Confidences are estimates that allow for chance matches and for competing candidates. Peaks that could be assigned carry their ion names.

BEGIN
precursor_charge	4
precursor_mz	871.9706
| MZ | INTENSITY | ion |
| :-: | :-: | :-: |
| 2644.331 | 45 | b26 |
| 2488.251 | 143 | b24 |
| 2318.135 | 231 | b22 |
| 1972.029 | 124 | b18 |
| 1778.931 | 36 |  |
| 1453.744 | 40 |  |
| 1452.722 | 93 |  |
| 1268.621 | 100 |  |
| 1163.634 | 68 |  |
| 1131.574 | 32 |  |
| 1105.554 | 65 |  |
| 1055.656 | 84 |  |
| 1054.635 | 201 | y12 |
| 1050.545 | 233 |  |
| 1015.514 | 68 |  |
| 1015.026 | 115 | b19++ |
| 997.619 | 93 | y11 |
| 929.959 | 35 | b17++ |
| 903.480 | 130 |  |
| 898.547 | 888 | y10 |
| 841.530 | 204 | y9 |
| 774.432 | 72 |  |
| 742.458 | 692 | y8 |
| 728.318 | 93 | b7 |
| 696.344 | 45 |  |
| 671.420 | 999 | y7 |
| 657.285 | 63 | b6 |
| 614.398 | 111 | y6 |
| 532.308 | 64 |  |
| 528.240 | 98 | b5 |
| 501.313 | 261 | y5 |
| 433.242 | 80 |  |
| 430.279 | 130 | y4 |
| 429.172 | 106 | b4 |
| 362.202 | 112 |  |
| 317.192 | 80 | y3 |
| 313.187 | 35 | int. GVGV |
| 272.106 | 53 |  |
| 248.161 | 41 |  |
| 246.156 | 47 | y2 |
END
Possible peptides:
#1 [Carbamyl]-AAQDVEAIKAEADRAYLIGMTGIGVGVAGIAIAAR	85%
#2 something unlisted	15%
Formula: C151H254N44O48S
Monoisotopic mass: 3483.8508 Da
Precursor error: +0.7 ppm
Share of listed intensity explained: 77%
Cleavages seen: 19 of 34
Protein match: Uncharacterized protein (NVIE_014340, A0A060HK50)
Neutral mass: 3483.853 Da
Residues the ladder does not order: A1-D4, I8-L17, M20-G22, A34-R35

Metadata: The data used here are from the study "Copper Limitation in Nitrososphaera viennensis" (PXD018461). Derived from Nitrososphaera viennensis EN76. Sample conditions: strain: EN76; material: cells; treatment: copper limitation (TETA chelator); time: 13 days; extract: TRIzol protein extract. Peptides were generated by digestion with trypsin. Instrument used: Q Exactive Plus. Where isotope peaks gave a fragment's charge, it was converted to its singly charged m/z.